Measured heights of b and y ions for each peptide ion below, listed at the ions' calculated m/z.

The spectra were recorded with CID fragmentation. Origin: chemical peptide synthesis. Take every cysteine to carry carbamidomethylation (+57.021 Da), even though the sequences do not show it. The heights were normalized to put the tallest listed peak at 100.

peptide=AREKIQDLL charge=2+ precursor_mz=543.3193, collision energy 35
228.1455 / 4 <b2>
243.1452 / 1 <b4 2+>
245.1860 / 8 <y2>
299.6872 / 3 <b5 2+>
357.1881 / 13 <b3>
360.2129 / 1 <y3>
363.7165 / 17 <b6 2+>
421.2299 / 38 <b7 2+>
477.7720 / 100 <b8 2+>
485.2831 / 13 <b4>
488.2715 / 6 <y4>
598.3671 / 21 <b5>
601.3555 / 2 <y5>
726.4257 / 26 <b6>
729.4505 / 5 <y6>
841.4526 / 19 <b7>
858.4931 / 3 <y7>
954.5367 / 1 <b8>

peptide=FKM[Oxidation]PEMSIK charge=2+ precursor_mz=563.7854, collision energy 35
260.1969 / 2 <y2>
276.1707 / 40 <b2>
304.1596 / 1 <y5 2+>
347.2289 / 2 <y3>
423.2061 / 6 <b3>
426.2037 / 2 <y7 2+>
434.1906 / 1 <b7 2+>
478.2694 / 4 <y4>
490.2512 / 14 <y8 2+>
490.7326 / 14 <b8 2+>
520.2588 / 2 <b4>
607.3120 / 1 <y5>
649.3014 / 1 <b5>
704.3647 / 27 <y6>
780.3419 / 2 <b6>
851.4001 / 100 <y7>
867.3739 / 1 <b7>
979.4951 / 1 <y8>
980.4580 / 6 <b8>

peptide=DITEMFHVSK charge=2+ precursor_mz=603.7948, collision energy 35
229.1183 / 12 <b2>
234.1448 / 10 <y2>
330.1660 / 9 <b3>
333.2133 / 11 <y3>
374.6942 / 1 <y6 2+>
439.2155 / 2 <y7 2+>
459.2086 / 9 <b4>
470.2722 / 26 <y4>
487.2260 / 1 <b8 2+>
489.7393 / 100 <y8 2+>
530.7421 / 1 <b9 2+>
546.2813 / 15 <y9 2+>
590.2490 / 5 <b5>
617.3406 / 35 <y5>
737.3174 / 7 <b6>
748.3810 / 46 <y6>
874.3763 / 15 <b7>
877.4236 / 37 <y7>
973.4448 / 24 <b8>
978.4713 / 82 <y8>
1060.4768 / 9 <b9>
1091.5554 / 1 <y9>

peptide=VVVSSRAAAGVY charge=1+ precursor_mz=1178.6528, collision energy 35
338.1711 / 1 <y3>
385.2445 / 3 <b4>
409.2082 / 1 <y4>
472.2766 / 1 <b5>
480.2453 / 2 <y5>
551.2824 / 3 <y6>
628.3777 / 42 <b6>
699.4148 / 9 <b7>
707.3835 / 13 <y7>
770.4519 / 13 <b8>
794.4155 / 16 <y8>
841.4890 / 16 <b9>
881.4476 / 36 <y9>
898.5105 / 36 <b10>
980.5160 / 17 <y10>
997.5789 / 100 <b11>
1079.5844 / 3 <y11>

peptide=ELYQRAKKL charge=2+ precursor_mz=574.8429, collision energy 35
230.1681 / 1 <y4 2+>
243.1339 / 7 <b2>
260.1969 / 24 <y2>
308.2187 / 1 <y5 2+>
372.2480 / 1 <y6 2+>
381.2007 / 1 <b6 2+>
388.2918 / 13 <y3>
406.1973 / 1 <b3>
445.2481 / 8 <b7 2+>
453.7796 / 17 <y7 2+>
459.3289 / 3 <y4>
509.2956 / 100 <b8 2+>
510.3217 / 18 <y8 2+>
534.2559 / 2 <b4>
615.4301 / 6 <y5>
690.3569 / 4 <b5>
743.4886 / 11 <y6>
761.3940 / 6 <b6>
889.4890 / 57 <b7>
906.5519 / 8 <y7>
1017.5840 / 1 <b8>
1019.6360 / 1 <y8>

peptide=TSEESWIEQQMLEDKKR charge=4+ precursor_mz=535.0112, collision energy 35
152.1106 / 1 <y2 2+>
175.1190 / 1 <y1>
189.0870 / 6 <b2>
216.1581 / 3 <y3 2+>
263.4923 / 1 <y6 3+>
303.2139 / 1 <y2>
307.1725 / 1 <y7 3+>
318.1296 / 1 <b3>
338.1928 / 5 <y5 2+>
349.8587 / 1 <y8 3+>
392.5449 / 5 <y9 3+>
394.7349 / 12 <y6 2+>
431.3089 / 2 <y3>
435.5591 / 11 <y10 3+>
447.1722 / 4 <b4>
524.2844 / 8 <y8 2+>
535.2802 / 1 <y12 3+>
546.3358 / 1 <y4>
564.2909 / 4 <y13 3+>
588.3137 / 24 <y9 2+>
607.3051 / 7 <y14 3+>
652.8350 / 100 <y10 2+>
675.3784 / 1 <y5>
679.3300 / 8 <y16 3+>
709.3770 / 58 <y11 2+>
720.2835 / 28 <b6>
788.4625 / 1 <y6>
802.4167 / 4 <y12 2+>
833.3676 / 8 <b7>
845.9327 / 7 <y13 2+>
910.4540 / 3 <y14 2+>
919.5030 / 1 <y7>
962.4102 / 1 <b8>
974.9753 / 1 <y15 2+>
1047.5615 / 1 <y8>
1090.4688 / 1 <b9>
1175.6201 / 1 <y9>
1218.5273 / 1 <b10>
1349.5677 / 1 <b11>
1462.6519 / 1 <b12>

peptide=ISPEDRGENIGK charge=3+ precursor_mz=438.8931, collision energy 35
147.1128 / 1 <y1>
159.1128 / 1 <y3 2+>
201.1234 / 9 <b2>
204.1343 / 1 <y2>
216.1343 / 1 <y4 2+>
280.6556 / 1 <y5 2+>
298.1761 / 1 <b3>
309.1663 / 1 <y6 2+>
317.2183 / 1 <y3>
349.6770 / 1 <b6 2+>
378.1878 / 1 <b7 2+>
387.2169 / 1 <y7 2+>
427.2187 / 1 <b4>
431.2613 / 1 <y4>
442.7090 / 1 <b8 2+>
444.7303 / 1 <y8 2+>
499.7305 / 1 <b9 2+>
509.2516 / 1 <y9 2+>
542.2457 / 1 <b5>
557.7780 / 100 <y10 2+>
560.3038 / 1 <y5>
584.7833 / 1 <b11 2+>
601.2940 / 10 <y11 2+>
617.3253 / 1 <y6>
698.3468 / 1 <b6>
755.3682 / 1 <b7>
773.4265 / 1 <y7>
888.4534 / 1 <y8>

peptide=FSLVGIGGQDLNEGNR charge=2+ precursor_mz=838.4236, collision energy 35
289.1619 / 1 <y2>
346.1833 / 6 <y3>
348.1918 / 4 <b3>
447.2602 / 6 <b4>
473.2229 / 1 <y8 2+>
475.2259 / 7 <y4>
501.7336 / 1 <y9 2+>
504.2816 / 3 <b5>
530.2443 / 1 <y10 2+>
586.7864 / 1 <y11 2+>
589.2689 / 19 <y5>
615.2971 / 5 <y12 2+>
617.3657 / 13 <b6>
664.8313 / 17 <y13 2+>
674.3872 / 5 <b7>
702.3529 / 8 <y6>
721.3734 / 14 <y14 2+>
731.4086 / 2 <b8>
764.8893 / 1 <y15 2+>
817.3799 / 15 <y7>
859.4672 / 4 <b9>
945.4385 / 6 <y8>
974.4942 / 6 <b10>
1002.4599 / 29 <y9>
1059.4813 / 100 <y10>
1087.5782 / 6 <b11>
1172.5654 / 14 <y11>
1201.6212 / 5 <b12>
1229.5869 / 59 <y12>
1328.6553 / 4 <y13>
1330.6637 / 5 <b13>
1387.6852 / 1 <b14>
1501.7281 / 2 <b15>
1528.7714 / 1 <y15>

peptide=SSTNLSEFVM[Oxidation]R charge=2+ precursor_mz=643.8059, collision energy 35
276.1190 / 1 <b3>
322.1544 / 11 <y2>
349.1705 / 1 <y5 2+>
390.1619 / 4 <b4>
421.2228 / 15 <y3>
449.2286 / 2 <y7 2+>
503.2460 / 28 <b5>
506.2500 / 5 <y8 2+>
556.7739 / 42 <y9 2+>
568.2912 / 68 <y4>
590.2780 / 16 <b6>
600.2899 / 6 <y10 2+>
697.3338 / 47 <y5>
719.3206 / 14 <b7>
784.3658 / 100 <y6>
866.3890 / 4 <b8>
897.4499 / 22 <y7>
965.4575 / 5 <b9>
1011.4928 / 13 <y8>
1112.4928 / 8 <b10>
1112.5405 / 8 <y9>
1199.5725 / 1 <y10>

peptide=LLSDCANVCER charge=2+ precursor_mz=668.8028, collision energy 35
227.1754 / 15 <b2>
304.1616 / 10 <y2>
314.2074 / 9 <b3>
339.1554 / 6 <y5 2+>
429.2344 / 8 <b4>
454.6893 / 16 <y7 2+>
464.1922 / 90 <y3>
512.2028 / 6 <y8 2+>
555.7188 / 85 <y9 2+>
563.2606 / 34 <y4>
589.2650 / 12 <b5>
612.2608 / 28 <y10 2+>
660.3021 / 100 <b6>
677.3035 / 38 <y5>
748.3406 / 32 <y6>
774.3451 / 9 <b7>
873.4135 / 23 <b8>
908.3713 / 35 <y7>
1023.3983 / 24 <y8>
1033.4441 / 6 <b9>
1110.4303 / 95 <y9>
1162.4867 / 11 <b10>
1223.5143 / 1 <y10>

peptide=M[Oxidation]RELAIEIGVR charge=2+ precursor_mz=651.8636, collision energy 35
274.1874 / 1 <y2>
287.1714 / 3 <y5 2+>
304.1438 / 3 <b2>
309.1574 / 2 <b5 2+>
331.2088 / 6 <y3>
365.6995 / 1 <b6 2+>
379.2320 / 1 <y7 2+>
430.2207 / 1 <b7 2+>
433.1864 / 4 <b3>
444.2929 / 100 <y4>
486.7628 / 1 <b8 2+>
500.2953 / 5 <y9 2+>
515.2735 / 3 <b9 2+>
546.2704 / 2 <b4>
564.8077 / 1 <b10 2+>
573.3355 / 12 <y5>
578.3458 / 10 <y10 2+>
617.3076 / 3 <b5>
686.4196 / 14 <y6>
730.3916 / 8 <b6>
757.4567 / 15 <y7>
859.4342 / 57 <b7>
870.5407 / 19 <y8>
972.5182 / 9 <b8>
999.5833 / 26 <y9>
1029.5398 / 6 <b9>
1128.6082 / 12 <b10>
1155.6844 / 2 <y10>